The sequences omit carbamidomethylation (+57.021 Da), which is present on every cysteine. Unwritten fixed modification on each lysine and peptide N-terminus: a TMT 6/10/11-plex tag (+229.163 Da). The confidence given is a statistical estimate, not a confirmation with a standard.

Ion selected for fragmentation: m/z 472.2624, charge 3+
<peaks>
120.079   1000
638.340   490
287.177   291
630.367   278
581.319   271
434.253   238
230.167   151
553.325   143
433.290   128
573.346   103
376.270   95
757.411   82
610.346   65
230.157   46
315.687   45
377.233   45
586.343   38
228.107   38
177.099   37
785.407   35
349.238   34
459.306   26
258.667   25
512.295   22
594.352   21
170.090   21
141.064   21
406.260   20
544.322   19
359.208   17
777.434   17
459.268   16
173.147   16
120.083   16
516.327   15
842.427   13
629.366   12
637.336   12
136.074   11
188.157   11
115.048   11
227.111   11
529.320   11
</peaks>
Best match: FGFGFGGT[Dehydrated]GK
Confidence: good, 90%
Lower-ranked matches: none
Precursor error: -11.1 ppm; Share of listed intensity explained: 90%; Cleavages seen: 9 of 9; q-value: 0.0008; Protein match: ATP-dependent RNA helicase DDX1 (Ddx1, Q91VR5); Residues: 163-172; Taxon: Mus musculus; Order not shown by the fragments: none
Interpreted peaks: 115.048: int GG, 120.079: immonium F, 141.064: int GT[Dehydrated], 230.167: intact tag, 258.667: y3++, 287.177: y4++, 315.687: y5++, 349.238: a1, 376.270: y1, 377.233: b1, 406.260: a2, 433.290: y2, 434.253: b2, 516.327: y3, 553.325: a3, 573.346: y4, 581.319: b3, 610.346: a4, 630.367: y5, 638.340: b4, 757.411: a5, 777.434: y6, 785.407: b5, 842.427: b6

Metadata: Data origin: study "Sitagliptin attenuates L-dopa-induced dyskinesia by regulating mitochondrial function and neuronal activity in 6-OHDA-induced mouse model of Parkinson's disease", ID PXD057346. The sample was prepared from Mus musculus. Sample details: run type: fraction series; material: striatum; mixed conditions: vehicle + L-dopa and sitagliptin + L-dopa; fraction: fraction 07. The protein sample was treated with trypsin for digestion. Instrument = Orbitrap Exploris 240; fragmentation = HCD.